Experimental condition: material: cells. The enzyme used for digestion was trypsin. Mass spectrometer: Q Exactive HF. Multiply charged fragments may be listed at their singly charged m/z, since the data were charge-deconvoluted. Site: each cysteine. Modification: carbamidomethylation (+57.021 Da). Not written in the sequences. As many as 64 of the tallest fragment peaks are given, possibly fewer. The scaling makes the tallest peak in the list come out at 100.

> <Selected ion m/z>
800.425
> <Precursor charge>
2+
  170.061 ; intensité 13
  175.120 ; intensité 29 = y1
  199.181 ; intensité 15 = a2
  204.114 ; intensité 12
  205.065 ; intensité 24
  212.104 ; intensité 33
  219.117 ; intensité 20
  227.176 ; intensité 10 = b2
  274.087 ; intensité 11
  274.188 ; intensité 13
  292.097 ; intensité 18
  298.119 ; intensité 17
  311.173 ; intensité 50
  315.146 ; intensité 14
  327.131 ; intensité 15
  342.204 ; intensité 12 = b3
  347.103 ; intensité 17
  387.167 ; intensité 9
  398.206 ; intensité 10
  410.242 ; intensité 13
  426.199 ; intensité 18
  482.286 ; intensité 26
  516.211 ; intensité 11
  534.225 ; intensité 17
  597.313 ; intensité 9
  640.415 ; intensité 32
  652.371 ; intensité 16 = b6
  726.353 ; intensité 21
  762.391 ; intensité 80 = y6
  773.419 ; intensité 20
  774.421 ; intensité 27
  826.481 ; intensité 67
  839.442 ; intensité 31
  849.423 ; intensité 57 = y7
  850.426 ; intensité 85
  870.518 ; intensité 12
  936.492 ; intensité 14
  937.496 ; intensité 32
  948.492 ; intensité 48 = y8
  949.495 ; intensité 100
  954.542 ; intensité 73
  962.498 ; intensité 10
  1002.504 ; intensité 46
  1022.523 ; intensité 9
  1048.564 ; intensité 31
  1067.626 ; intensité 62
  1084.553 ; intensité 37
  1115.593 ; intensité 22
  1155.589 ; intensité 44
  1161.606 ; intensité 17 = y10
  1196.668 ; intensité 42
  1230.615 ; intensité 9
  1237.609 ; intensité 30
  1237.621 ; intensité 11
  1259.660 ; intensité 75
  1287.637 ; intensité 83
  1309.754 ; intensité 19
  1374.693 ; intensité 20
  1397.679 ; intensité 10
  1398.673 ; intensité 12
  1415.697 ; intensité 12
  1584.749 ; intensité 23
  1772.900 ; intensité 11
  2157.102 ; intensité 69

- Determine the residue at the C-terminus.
  Arginine, R.

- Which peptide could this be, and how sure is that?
  LLDPNVVSPSFQQR
Confidence in the match: very strong

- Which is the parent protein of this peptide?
  UPF0182 protein SRIMR7_13485 (SRIMR7_13485, A0ABY3YYN7), residues 356 to 369.

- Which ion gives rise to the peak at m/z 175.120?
  That's y1 at m/z 175.120, in other words the last residue (R), charge 1+.

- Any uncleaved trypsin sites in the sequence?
  Missed sites: 0.

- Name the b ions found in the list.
  b2, b3 and b6.